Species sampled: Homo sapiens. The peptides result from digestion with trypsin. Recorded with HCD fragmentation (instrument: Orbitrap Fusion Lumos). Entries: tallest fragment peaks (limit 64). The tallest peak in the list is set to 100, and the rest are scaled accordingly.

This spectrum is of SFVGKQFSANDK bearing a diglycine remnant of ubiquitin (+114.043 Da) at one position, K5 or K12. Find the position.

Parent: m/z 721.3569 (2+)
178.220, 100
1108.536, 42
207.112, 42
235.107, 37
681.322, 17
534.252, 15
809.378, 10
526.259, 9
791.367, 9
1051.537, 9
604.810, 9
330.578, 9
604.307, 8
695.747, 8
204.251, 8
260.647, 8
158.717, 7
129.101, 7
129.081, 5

Supporting ion data: y5 at 534.252, y6 at 681.322 and y7 at 809.378. Fit: K5, not K12. The modification lies on K5, hence SFVGK(gg)QFSANDK.

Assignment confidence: secure
Peak identities: 534.252: y5; 681.322: y6 +F; 809.378: y7 +Q; 526.259: y8++ +K(gg); 1108.536: y9 +G; 604.307: y10++ +V; 235.107: b2 +SF; 129.101: y1-H2O; 791.367: y7-H2O; 207.112: a2; 604.810: y10++ isotope